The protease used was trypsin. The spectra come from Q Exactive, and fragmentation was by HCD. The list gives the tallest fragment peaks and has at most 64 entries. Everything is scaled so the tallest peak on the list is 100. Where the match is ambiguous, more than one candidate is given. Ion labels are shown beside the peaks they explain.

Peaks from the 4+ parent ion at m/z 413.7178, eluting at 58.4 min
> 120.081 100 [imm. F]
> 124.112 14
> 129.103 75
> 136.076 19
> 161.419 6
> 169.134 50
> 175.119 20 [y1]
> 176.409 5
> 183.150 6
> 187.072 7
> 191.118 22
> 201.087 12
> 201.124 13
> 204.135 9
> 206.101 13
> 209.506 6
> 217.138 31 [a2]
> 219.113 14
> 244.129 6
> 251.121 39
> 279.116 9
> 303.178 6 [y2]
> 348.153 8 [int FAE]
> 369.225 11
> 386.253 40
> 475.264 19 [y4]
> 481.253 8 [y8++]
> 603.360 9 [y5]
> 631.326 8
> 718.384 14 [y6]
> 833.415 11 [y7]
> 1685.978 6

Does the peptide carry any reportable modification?
Yes, specifically deamidation on N9.

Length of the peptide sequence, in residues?
Residue count: 14.

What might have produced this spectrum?
IMFAEVKDN[Deamidated]KATQR
ID confidence: 0.99

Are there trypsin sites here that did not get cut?
Missed cleavages: 2; C-terminal to K7 and K10.

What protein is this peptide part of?
Uncharacterized protein (LtaPh_2822600, A0A640KM97, Leishmania tarentolae), residues 292 to 305.